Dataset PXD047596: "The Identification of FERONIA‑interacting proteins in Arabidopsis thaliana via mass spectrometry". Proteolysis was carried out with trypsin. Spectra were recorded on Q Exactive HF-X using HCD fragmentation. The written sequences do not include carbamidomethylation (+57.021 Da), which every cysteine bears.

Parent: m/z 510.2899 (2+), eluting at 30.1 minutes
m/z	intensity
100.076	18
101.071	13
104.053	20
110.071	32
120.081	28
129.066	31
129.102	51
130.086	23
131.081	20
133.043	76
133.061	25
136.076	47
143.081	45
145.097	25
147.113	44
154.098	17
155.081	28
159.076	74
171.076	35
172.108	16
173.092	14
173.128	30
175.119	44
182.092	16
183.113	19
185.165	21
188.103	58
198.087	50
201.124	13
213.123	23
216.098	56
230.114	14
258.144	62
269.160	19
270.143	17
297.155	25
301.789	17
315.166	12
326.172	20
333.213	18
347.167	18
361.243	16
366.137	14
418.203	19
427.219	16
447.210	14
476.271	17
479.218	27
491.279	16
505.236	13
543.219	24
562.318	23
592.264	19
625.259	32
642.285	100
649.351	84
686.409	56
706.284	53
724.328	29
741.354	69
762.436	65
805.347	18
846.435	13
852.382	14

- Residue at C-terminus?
  Lysine, symbol K.

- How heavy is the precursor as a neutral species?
  1018.565 Da = 2 × (m/z − 1.00728).

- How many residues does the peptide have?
  11 residues long.

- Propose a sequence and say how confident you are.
  TGVLSAASSVK
Estimated confidence: high

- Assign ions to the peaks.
  * 147.113 = y1
* 333.213 = y3
* 491.279 = y5
* 562.318 = y6
* 649.351 = y7
* 762.436 = y8
* 159.076 = b2
* 258.144 = b3
* 129.102 = y1-H2O
* 130.086 = y1-NH3
* 131.081 = a2
* 230.114 = SAA internal

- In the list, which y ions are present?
  y1, y3, y5, y6, y7 and y8.

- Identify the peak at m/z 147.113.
  m/z 147.113 = y1; the last residue (K), charge 1+.